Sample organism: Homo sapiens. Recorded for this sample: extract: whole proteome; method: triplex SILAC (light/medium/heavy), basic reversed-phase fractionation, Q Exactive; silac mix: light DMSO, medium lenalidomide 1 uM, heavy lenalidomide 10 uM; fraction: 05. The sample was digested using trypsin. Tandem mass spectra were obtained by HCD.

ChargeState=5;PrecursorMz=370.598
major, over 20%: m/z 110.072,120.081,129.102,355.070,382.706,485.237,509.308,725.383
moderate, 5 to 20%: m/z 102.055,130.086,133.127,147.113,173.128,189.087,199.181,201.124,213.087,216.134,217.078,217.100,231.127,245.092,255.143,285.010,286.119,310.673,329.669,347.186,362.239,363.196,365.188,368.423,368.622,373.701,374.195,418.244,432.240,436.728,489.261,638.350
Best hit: KKHPDASVNFSEFSKK
Estimated confidence: 99%
Theoretical neutral mass: 1847.9530 Da
Explained intensity: 69%
Source protein: High mobility group protein B1 (HMGB1, P09429)
Protein positions: 29-44
Precursor neutral mass: 1847.954 Da
Residues the ladder does not order: H3-S7, S14-K15
Annotated peaks:
147.113 y1
362.239 y3
509.308 y4
638.350 y5
725.383 y6
363.196 y6^2
436.728 y7^2
129.102 b2^2
382.706 b7^2
432.240 b8^2
489.261 b9^2
130.086 y1-NH3
310.673 y5-H2O^2
485.237 y8-NH3^2
373.701 b7-H2O^2
374.195 b7-NH3^2
213.087 int PD
216.134 int SK
102.055 immonium E
110.072 immonium H
120.081 immonium F